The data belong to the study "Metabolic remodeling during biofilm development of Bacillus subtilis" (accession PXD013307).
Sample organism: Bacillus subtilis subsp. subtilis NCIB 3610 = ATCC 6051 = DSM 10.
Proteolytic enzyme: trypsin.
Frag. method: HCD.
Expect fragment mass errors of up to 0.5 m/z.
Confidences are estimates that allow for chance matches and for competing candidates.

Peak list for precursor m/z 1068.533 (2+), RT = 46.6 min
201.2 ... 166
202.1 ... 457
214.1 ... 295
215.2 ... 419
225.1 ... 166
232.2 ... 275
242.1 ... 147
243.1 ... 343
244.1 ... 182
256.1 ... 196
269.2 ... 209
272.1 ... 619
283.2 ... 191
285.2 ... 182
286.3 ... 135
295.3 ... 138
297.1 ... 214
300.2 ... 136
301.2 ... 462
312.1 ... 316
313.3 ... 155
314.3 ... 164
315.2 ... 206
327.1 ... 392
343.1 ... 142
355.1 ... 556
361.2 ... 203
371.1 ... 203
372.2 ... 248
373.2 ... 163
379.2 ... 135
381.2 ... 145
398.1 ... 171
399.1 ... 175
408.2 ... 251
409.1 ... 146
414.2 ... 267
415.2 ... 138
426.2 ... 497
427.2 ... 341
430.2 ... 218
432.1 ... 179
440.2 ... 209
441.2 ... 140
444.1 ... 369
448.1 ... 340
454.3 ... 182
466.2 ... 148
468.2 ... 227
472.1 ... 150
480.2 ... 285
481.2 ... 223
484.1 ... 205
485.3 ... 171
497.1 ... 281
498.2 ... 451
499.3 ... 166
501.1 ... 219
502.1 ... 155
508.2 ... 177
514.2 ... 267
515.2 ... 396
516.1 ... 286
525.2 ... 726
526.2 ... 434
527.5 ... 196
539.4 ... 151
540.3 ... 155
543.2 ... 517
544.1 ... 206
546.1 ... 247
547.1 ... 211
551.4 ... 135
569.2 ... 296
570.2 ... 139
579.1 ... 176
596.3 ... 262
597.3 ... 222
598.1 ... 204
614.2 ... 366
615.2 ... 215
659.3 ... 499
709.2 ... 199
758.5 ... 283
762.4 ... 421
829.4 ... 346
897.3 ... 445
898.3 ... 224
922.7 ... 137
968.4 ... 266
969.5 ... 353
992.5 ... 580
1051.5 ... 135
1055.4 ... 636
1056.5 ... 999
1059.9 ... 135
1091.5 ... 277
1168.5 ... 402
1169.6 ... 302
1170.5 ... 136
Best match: ELSNVAPSGLISASTNFSEGR
ID confidence: almost certain
Lower-ranked matches: n/a
Mods: none; Matched intensity: 29%; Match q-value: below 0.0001; From protein: Uncharacterized HTH-type transcriptional regulator YdeE (ydeE, P96662); Protein positions: 175-195; Protein's organism: Bacillus subtilis; Measured neutral mass: 2135.051 Da
Fragment annotation:
215.2	a(2)
225.1	b(2)-H2O
232.2	y(2)
243.1	b(2)
312.1	b(3)-H2O
343.1	y(3)-H2O
361.2	y(3)
426.2	b(4)-H2O
444.1	b(4)
448.1	y(4)
515.2	a(5)
525.2	b(5)-H2O
543.2	b(5)
544.1	b(5) iso1
596.3	b(6)-H2O
614.2	b(6)
709.2	y(6)
897.3	y(8)
898.3	y(8) iso1
968.4	y(9) or b(10)
1055.4	y(10)
1168.5	y(11) or b(12)